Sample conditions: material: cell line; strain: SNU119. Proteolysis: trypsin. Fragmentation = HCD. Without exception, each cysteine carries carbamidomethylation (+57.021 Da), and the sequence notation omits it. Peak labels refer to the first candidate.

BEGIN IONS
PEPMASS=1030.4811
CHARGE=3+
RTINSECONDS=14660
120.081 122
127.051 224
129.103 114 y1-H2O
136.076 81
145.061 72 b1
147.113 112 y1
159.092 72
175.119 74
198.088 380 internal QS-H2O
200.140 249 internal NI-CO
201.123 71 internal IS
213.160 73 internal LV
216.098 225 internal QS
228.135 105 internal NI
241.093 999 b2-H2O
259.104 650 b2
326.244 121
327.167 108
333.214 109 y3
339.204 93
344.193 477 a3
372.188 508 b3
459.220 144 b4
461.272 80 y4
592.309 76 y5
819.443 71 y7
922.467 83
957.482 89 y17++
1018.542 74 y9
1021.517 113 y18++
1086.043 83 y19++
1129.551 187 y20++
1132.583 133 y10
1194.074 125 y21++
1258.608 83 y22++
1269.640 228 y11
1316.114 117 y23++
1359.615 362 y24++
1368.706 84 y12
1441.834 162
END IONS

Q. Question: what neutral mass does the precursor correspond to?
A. By the relation M = (m/z − 1.00728) × 3, M is 3088.421 Da.

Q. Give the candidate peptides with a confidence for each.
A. [Carbamyl]-TNISDEESEQATEMLVHNAQNLMQSVK, 99%

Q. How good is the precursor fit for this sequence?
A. The expected m/z is 1030.4765, making the error +4.4 ppm.

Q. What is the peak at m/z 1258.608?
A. The annotation at m/z 1258.608 is y22++, which stands for the last 22 residues (EESEQATEMLVHNAQNLMQSVK), charge 2+.

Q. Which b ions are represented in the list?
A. b1, b2, b3 and b4.